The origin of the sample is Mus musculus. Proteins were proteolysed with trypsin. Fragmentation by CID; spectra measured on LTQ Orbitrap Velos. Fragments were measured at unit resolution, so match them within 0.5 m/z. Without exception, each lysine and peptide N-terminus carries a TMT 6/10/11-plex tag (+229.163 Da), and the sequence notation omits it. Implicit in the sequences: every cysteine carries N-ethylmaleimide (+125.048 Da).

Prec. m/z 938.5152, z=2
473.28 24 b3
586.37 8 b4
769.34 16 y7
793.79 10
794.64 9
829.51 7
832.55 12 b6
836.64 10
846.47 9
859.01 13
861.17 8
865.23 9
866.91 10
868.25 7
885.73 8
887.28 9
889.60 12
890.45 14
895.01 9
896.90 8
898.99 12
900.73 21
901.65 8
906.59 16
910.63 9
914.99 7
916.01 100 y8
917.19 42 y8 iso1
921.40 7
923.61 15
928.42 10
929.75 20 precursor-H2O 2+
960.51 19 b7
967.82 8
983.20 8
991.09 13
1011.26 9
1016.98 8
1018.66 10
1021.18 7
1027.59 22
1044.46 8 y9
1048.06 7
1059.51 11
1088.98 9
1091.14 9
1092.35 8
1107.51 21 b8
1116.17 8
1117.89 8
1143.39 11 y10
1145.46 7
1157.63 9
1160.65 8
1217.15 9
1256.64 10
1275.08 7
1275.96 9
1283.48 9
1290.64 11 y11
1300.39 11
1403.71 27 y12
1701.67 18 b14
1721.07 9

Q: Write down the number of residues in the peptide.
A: Residues: 15.

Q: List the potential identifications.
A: AGDLFVQFPPSELAR
Reliability: 99%

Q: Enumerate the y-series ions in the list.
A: y7, y8, y9, y10, y11 and y12.

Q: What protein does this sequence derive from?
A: TBC1 domain family member 20 (Tbc1d20, Q9D9I4), residues 294 to 308.